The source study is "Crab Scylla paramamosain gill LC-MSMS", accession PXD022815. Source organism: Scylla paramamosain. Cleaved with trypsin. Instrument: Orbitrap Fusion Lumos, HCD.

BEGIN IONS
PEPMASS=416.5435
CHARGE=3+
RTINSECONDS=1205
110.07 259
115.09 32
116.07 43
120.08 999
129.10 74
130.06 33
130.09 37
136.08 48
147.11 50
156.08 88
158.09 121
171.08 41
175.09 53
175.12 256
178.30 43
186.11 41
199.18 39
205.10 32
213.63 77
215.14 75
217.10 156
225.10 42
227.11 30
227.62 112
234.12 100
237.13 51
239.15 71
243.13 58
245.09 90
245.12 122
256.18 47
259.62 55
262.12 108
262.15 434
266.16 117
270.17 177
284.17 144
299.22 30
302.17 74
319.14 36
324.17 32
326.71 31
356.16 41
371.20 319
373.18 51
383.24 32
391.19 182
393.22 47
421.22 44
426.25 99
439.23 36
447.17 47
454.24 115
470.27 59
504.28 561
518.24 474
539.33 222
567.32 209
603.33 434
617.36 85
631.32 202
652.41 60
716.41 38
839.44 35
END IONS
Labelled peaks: 147.11 -> y(1)+ +K, 284.17 -> y(2)+ +H, 383.24 -> y(3)+ +V, 470.27 -> y(4)+ +S, 567.32 -> y(5)+ +P, 839.44 -> y(8)+ +GNT, 262.12 -> b(2)+ +FN, 129.10 -> y(1)-H2O+, 130.09 -> y(1)-NH3+, 266.16 -> y(2)-H2O+, 245.09 -> b(2)-NH3+, 234.12 -> a(2)+, 319.14 -> internal-NFG, 324.17 -> internal-SVH, 421.22 -> internal-PSVH, 110.07 -> H immonium, 120.08 -> F immonium
First choice: FNFGNTPSVHK [firm]
Modifications: none
Monoisotopic mass: 1246.6095 Da
Precursor error: -0.6 ppm
Matched intensity: 30%
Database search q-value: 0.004
Measured neutral mass: 1246.609 Da
Peptide ends: one end was not made by the enzyme
Stretches of unproven order: F1-N2, G4-T6